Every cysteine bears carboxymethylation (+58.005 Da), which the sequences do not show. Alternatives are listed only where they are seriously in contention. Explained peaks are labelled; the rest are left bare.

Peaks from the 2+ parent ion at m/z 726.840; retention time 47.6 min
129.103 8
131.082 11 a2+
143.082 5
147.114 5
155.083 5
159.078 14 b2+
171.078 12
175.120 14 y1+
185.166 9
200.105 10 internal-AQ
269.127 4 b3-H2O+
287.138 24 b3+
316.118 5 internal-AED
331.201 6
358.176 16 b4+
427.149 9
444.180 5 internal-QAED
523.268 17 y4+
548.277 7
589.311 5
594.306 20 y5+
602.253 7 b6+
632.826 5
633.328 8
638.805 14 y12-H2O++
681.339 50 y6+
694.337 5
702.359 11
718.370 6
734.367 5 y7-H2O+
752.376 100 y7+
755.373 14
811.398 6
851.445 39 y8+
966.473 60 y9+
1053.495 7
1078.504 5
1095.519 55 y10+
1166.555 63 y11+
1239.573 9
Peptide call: SAQAEDVASASNFR
Confidence in the match: 0.99
Molecular formula: C59H93N19O24
Monoisotopic mass: 1451.6641 Da
Share of listed intensity explained: 79%
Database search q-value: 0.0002
Order not shown by the fragments: S1-A2, S11-F13

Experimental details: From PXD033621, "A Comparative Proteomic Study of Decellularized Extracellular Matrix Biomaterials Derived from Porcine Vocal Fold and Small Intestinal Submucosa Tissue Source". Biological source: Sus scrofa. Recorded for this sample: material: small intestinal submucosa; treatment: decellularized (commercial). The protein sample was treated with trypsin for digestion. Acquisition was done on Orbitrap Fusion.